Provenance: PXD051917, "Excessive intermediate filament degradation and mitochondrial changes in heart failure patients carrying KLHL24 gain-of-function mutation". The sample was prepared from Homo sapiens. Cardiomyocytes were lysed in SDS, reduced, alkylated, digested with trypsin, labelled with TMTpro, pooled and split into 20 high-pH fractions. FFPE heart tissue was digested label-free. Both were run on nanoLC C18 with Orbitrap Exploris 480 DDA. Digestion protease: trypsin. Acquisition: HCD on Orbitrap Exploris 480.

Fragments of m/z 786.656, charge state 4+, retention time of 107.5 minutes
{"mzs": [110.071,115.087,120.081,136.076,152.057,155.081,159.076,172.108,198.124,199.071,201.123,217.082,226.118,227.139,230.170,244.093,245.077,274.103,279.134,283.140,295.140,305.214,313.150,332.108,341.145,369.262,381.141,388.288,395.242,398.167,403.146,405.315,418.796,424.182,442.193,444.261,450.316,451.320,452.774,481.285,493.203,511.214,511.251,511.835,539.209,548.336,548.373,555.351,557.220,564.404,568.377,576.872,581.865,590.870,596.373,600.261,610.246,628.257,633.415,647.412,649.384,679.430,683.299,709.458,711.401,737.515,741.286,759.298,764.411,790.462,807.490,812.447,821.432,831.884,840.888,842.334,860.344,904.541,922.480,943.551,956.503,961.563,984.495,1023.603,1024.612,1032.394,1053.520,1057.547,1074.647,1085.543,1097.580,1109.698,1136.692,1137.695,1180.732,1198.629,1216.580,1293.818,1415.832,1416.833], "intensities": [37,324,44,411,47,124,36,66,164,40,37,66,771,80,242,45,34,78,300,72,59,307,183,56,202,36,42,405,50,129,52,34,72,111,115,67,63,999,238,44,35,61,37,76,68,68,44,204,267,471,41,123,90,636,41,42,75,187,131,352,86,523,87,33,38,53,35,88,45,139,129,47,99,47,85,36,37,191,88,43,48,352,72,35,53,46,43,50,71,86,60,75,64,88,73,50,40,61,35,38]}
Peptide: (+42.01)-ALPQSEDAMTGDTDK(+304.21)YLGPQDLK(+304.21) (0.90)
Formula: C124[13C]14H221N29[15N]4O47S
Monoisotopic mass: 3142.5989 Da
Matched intensity: 45%
Backbone bonds with an ion: 9 of 22
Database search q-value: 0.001
Protein: Isoform 4 of Ankyrin-3 (ANK3, Q12955-6)
Position in protein: 2-24
Taxon: Homo sapiens
Neutral mass: 3142.595 Da
Labelled peaks: immonium Y (136.08) | b2+ (227.14) | internal TGD (274.10) | internal GPQ (283.14) | internal PQS-H2O (295.14) | tag ion (305.21) | internal PQS (313.15) | internal SED (332.11) | internal PQD (341.15) | y4-H2O++ (395.24) | internal GPQD (398.17) | internal SEDA (403.15) | internal PQSE (442.19) | y5-NH3++ (444.26) | y1+ (451.32) | y5++ (452.77) | y6++ (481.29) | internal PQSED (557.22) | y2+ (564.40) | internal PQSEDA (628.26) | internal TDK(+304.21) (649.38) | y3+ (679.43) | internal K(+304.21)YL (709.46) | internal DK(+304.21)Y (711.40) | internal DTDK(+304.21) (764.41) | y4-NH3+ (790.46) | y4+ (807.49) | internal TDK(+304.21)Y (812.45) | y5+ (904.54) | y11++ (943.55) | y6+ (961.56) | y7+ (1074.65)